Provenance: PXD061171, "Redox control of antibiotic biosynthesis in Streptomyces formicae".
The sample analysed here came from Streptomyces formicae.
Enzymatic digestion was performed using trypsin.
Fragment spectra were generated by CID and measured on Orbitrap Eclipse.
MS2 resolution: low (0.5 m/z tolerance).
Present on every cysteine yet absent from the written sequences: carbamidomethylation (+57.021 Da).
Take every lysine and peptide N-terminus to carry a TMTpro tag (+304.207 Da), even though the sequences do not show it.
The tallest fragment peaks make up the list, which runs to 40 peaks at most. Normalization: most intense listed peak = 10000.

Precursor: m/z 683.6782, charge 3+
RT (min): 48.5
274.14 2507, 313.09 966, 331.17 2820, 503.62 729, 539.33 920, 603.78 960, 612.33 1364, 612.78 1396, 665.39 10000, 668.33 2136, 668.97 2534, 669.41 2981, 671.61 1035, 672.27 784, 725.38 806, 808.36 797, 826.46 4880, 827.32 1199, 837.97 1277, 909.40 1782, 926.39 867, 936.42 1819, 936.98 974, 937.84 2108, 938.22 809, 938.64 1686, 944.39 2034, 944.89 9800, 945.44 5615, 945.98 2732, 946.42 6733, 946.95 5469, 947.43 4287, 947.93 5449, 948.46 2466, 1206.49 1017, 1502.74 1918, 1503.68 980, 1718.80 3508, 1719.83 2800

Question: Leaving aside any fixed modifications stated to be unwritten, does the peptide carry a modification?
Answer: Modifications to report: none.

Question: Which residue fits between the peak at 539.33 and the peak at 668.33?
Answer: Gap: 129.00 | Match: glutamate (E) | Residue mass: 129.04

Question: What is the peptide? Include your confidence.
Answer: AYEGTPTVTYDTDRR [firm]

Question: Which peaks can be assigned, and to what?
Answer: 331.17 y2, 274.14 y4 2+, 926.39 y7, 612.33 y10 2+, 539.33 b2, 668.33 b3, 725.38 b4, 826.46 b5, 1502.74 b11, 1718.80 b13, 937.84 b14 2+, 909.40 y7-NH3, 827.32 b5 M+1, 1503.68 b11 M+1, 1719.83 b13 M+1

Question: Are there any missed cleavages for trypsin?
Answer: The chain stayed uncut after R14, which makes 1.

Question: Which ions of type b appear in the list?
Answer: b2, b3, b4, b5, b11, b13 and b14.